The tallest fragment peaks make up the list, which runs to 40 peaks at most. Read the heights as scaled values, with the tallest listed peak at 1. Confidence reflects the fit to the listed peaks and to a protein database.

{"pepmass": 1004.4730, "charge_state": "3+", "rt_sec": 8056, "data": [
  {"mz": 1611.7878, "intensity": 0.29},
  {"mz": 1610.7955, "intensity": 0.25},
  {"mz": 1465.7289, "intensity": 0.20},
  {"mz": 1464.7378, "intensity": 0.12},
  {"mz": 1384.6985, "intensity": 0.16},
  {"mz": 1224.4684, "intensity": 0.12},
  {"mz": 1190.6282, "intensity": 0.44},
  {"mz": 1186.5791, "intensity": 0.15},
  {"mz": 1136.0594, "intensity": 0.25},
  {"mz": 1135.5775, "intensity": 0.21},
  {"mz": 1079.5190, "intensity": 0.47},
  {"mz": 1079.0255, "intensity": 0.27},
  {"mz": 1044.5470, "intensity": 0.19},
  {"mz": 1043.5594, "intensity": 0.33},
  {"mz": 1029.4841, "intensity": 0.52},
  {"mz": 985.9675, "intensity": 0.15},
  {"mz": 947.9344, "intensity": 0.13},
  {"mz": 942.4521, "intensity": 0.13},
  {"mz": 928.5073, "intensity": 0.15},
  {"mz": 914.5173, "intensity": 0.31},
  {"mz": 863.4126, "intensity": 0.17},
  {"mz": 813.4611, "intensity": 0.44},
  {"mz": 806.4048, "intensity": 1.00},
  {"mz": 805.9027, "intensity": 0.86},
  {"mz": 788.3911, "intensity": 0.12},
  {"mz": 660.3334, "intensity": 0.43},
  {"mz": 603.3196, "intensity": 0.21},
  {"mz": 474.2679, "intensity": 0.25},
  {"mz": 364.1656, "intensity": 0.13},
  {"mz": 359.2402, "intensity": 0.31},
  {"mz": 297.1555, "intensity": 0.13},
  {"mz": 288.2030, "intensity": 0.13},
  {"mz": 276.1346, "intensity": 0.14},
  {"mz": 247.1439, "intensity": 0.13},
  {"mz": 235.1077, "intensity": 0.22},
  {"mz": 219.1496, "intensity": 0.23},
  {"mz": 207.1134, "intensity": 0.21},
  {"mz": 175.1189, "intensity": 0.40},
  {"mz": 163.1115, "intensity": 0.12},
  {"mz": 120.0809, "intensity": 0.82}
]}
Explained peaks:
y1+ +R	175.1189
y4+ +WIE	603.3196
y6+ +PI	813.4611
y7+ +T	914.5173
y8+ +E	1043.5594
y9+ +F	1190.6282
y11+ +GH	1384.6985
y13+ +PE	1610.7955
y13++	805.9027
y14++ +D	863.4126
y16++ +SA	942.4521
y17++ +S	985.9675
y18++ +S	1029.4841
y19++ +V	1079.0255
y20++ +L	1135.5775
b2+ +FS	235.1077
b3-H2O+	364.1656
a2+	207.1134
imm. F	120.0809
y13++ isotope	806.4048
y19++ isotope	1079.5190
y13+ isotope	1611.7878
Candidate: FSFSGN(deam)TLVSSSADPEGHFETPIWIER
Probability correct: 0.50
Other possibilities: something unlisted [0.50]
Neutral mass: 3010.397 Da

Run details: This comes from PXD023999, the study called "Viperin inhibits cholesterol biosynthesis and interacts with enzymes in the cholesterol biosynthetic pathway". organism=Homo sapiens. The study asks how the antiviral protein viperin affects cholesterol biosynthesis and which proteins it binds. FLAG-tagged viperin or empty vector was expressed in HEK293T cells, and anti-FLAG immunoprecipitates were analysed by label-free proteomics in triplicate to define the viperin interactome. Recorded for this sample: strain: HEK293T; material: cells; genotype: 3x-FLAG-viperin overexpression; treatment: anti-FLAG pull-down; extract: anti-FLAG immunoprecipitation. The enzyme used for digestion was trypsin. Fragmentation: HCD; instrument: Orbitrap Fusion.